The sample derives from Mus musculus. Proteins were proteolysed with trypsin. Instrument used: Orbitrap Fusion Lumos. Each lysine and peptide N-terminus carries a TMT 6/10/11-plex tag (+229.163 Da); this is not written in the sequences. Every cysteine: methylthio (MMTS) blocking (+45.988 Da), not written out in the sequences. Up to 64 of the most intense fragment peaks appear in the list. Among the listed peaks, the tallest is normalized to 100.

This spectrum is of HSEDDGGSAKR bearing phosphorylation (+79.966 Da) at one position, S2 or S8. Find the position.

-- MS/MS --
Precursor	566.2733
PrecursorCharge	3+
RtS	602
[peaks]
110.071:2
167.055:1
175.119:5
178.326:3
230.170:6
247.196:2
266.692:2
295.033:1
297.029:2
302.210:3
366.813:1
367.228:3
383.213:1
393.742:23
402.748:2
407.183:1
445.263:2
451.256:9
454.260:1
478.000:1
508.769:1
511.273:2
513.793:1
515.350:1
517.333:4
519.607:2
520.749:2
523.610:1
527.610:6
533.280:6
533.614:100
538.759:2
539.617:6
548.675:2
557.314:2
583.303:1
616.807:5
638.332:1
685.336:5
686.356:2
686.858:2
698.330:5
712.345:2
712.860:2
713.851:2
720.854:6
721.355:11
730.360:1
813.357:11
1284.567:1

A fit to b3 at 583.303, b4 at 698.330 and b5 at 813.357 is obtained with S8 and not with S2. Site assignment: S8 (HSEDDGGS[Phospho]AKR).

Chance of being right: 99%
Peak labels: {"110.071": "imm. H", "175.119": "y1", "230.170": "whole tag", "266.692": "y2++", "302.210": "y3++", "367.228": "b1", "393.742": "y6-H3PO4++", "407.183": "b5++", "451.256": "y7-H3PO4++", "454.260": "b2", "508.769": "y8-H3PO4++", "515.350": "y2-NH3", "533.614": "precursor-H3PO4+++", "583.303": "b3", "616.807": "y10-H3PO4++", "698.330": "b4", "712.860": "b10-H3PO4++", "813.357": "b5"}